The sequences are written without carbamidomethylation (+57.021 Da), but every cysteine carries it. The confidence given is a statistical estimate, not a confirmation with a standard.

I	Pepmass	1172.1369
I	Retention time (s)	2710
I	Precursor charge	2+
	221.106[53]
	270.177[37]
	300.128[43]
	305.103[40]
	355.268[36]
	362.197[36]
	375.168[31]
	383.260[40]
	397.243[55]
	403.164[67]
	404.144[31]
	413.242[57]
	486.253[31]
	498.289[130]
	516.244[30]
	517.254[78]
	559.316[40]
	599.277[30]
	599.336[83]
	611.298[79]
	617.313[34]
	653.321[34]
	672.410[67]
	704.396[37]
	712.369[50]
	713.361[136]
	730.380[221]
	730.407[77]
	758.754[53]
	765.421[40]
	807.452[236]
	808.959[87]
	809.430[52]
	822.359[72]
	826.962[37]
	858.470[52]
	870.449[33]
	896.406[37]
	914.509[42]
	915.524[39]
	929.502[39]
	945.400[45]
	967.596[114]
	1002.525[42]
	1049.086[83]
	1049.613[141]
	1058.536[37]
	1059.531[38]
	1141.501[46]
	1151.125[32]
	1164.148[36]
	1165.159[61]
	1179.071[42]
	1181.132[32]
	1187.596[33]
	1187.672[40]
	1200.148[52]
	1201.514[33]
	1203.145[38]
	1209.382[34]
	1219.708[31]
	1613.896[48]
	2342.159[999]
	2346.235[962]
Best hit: MDGVILTPPLSDHPVVLAALER 90%
Modified residues: none; Molecular formula: C105H175N27O31S; Explained intensity: 18%; Bond coverage: 6 of 21; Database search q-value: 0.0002; Protein: LacI-family transcriptional regulator (CCNA_02132, A0A0H3C9V7); Position in protein: 119-140
Interpreted peaks: {"a4+": 375.168, "b4+": 403.164, "b5+": 516.244, "y5+": 559.316, "y6+": 672.410, "b7-H2O+": 712.369, "b7+": 730.380, "y15++": 807.452, "b8-H2O+": 809.430, "y17++": 914.509, "y9+": 967.596, "y15+": 1613.896}

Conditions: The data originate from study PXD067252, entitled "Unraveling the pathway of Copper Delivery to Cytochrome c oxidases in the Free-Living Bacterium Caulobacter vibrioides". The sample derives from Caulobacter vibrioides NA1000. Experimental condition: strain: NA1000; material: whole cells. The digestion used trypsin. Instrument | timsTOF Pro.